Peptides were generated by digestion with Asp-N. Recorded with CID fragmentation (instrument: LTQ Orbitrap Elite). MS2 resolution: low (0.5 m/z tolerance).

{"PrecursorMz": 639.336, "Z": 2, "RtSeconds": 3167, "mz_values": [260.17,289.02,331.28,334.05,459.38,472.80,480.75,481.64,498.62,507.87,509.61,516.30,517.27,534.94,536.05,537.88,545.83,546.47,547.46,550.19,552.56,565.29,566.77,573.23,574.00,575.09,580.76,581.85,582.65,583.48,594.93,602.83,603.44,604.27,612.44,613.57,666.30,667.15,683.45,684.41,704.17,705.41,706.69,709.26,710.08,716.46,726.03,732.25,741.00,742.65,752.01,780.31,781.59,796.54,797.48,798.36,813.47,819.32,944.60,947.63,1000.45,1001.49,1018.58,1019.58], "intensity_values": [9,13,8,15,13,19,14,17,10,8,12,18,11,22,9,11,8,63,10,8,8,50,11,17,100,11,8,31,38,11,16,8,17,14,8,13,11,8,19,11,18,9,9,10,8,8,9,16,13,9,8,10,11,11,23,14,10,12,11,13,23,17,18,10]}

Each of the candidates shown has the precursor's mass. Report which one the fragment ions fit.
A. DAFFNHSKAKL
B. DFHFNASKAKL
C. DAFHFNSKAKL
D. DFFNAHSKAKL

A; DAFFNHSKAKL.

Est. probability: 99%
Fragment assignments:
260.17,y2
331.28,y3
334.05,b3
459.38,y4
472.80,y8++
546.47,y5
547.46,y5 isotope
574.00,b10++
581.85,y10++
683.45,y6
684.41,y6 isotope
732.25,b6
797.48,y7
798.36,y7 isotope
819.32,b7
944.60,y8
947.63,b8
1000.45,b9-H2O
1018.58,b9
1019.58,b9 isotope